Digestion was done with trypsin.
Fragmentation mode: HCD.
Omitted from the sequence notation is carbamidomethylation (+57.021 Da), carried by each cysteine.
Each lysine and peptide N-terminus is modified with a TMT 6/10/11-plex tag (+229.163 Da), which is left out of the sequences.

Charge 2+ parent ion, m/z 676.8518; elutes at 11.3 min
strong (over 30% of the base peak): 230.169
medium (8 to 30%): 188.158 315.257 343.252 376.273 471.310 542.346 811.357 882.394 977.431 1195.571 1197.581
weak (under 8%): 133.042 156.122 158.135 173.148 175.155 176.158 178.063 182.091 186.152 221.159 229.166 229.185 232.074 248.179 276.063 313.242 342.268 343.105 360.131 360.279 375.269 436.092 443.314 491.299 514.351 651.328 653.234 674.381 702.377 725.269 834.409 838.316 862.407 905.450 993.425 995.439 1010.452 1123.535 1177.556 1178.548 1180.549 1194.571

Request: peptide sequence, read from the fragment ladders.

The neutral mass of the precursor (m/z 676.8518, 2+) is 1351.689 Da.

y-ion series, C-terminus onward, starting at 19.018 (water plus a proton):
y1 376.273: +357.255 = K(+229.16)
y2 491.299: +115.026 = D
y3 651.328: +160.029 = C(+57.02)
y4 811.357: +160.029 = C(+57.02)
y5 882.394: +71.037 = A
y6 1010.452: +128.058 = Q
Last y -> MH+ (whole peptide): 342.24 = L/I with the terminal +229.16

b ions read from the N-terminal end; the starting point is a proton (1.007):
b1 343.252: +342.245 = L/I with the terminal +229.16
b2 471.310: +128.058 = Q
b3 542.346: +71.036 = A
b4 702.377: +160.031 = C(+57.02)
b5 862.407: +160.030 = C(+57.02)
b6 977.431: +115.024 = D
What remains between the final b ion and the whole peptide (MH+, less water)? 357.25 = K(+229.16)

The sequence assigned to this spectrum is LQACCDK, and its computed mass is 1351.699 Da. Telling L from I takes more than these masses.

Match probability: 0.99
Fragment ions: 133.042 C(cam) immonium, 230.169 whole tag, 232.074 internal-AC, 276.063 internal-CD, 315.257 a1, 343.252 b1, 360.131 internal-QAC, 376.273 y1, 436.092 internal-CCD, 443.314 a2, 471.310 b2, 491.299 y2, 514.351 a3, 542.346 b3, 651.328 y3, 674.381 a4, 702.377 b4, 811.357 y4, 834.409 a5, 862.407 b5, 882.394 y5, 977.431 b6, 993.425 y6-17, 1010.452 y6